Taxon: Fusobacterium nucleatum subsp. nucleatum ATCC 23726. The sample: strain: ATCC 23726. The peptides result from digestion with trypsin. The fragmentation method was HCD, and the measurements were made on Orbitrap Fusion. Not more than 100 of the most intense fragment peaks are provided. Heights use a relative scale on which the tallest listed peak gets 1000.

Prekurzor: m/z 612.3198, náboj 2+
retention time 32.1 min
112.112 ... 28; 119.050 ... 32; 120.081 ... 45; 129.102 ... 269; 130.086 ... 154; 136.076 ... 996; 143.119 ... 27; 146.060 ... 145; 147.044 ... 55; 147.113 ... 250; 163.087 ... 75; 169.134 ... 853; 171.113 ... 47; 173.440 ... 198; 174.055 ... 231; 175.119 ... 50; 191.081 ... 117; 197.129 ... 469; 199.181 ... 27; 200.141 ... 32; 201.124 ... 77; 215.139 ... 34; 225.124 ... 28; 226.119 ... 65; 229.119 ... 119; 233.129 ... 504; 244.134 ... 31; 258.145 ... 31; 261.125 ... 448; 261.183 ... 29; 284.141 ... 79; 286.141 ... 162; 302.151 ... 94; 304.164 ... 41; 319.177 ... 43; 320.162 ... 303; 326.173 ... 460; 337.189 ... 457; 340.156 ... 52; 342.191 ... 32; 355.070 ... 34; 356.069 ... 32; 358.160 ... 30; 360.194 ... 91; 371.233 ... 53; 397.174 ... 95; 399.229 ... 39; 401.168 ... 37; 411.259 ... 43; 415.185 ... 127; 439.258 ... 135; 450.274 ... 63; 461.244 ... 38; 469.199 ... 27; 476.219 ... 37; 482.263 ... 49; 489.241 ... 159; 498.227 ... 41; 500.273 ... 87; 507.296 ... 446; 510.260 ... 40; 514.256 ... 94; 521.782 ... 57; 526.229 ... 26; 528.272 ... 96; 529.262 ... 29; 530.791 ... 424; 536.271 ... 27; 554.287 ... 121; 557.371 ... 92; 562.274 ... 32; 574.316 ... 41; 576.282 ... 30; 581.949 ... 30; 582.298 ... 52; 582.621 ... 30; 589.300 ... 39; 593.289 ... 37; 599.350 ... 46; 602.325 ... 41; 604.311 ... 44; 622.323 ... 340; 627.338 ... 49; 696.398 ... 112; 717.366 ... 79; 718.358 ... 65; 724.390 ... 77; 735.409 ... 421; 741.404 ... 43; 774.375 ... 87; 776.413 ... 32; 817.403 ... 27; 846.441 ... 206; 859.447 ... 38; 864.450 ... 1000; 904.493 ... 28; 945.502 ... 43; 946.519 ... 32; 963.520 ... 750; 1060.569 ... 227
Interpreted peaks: 129.102 is y1-18 | 130.086 is y1-17 | 136.076 is Y immonium | 143.119 is internal GL-28 | 147.113 is y1 | 169.134 is internal PV-28 | 171.113 is internal GL | 197.129 is internal PV | 201.124 is internal VE-28 | 229.119 is internal VE | 233.129 is a2 | 261.125 is b2 | 286.141 is internal IDG | 319.177 is y2-18 | 320.162 is y2-17 | 326.173 is internal PVE | 337.189 is y2 | 358.160 is internal EID | 360.194 is b3 | 399.229 is internal IDGL | 415.185 is internal EIDG | 439.258 is internal PVEI | 450.274 is y3 | 461.244 is a4 | 476.219 is internal DGLW(+3.99) | 482.263 is y8^2 | 489.241 is b4 | 507.296 is y4 | 521.782 is y9-18^2 | 530.791 is y9^2 | 554.287 is internal PVEID | 602.325 is b5 | 604.311 is y5-18 | 622.323 is y5 | 735.409 is y6 | 774.375 is b7 | 846.441 is y7-18 | 864.450 is y7 | 945.502 is y8-18 | 963.520 is y8 | 1060.569 is y9
Ranking: {"YPVEIDGLW(+3.99)K": "high"}
Elemental formula: C58H86N12O17 | Precursor mass error: +1.4 ppm | Matched intensity: 76% | Organism: Fusobacterium nucleatum | Order not fixed by the main ion series: none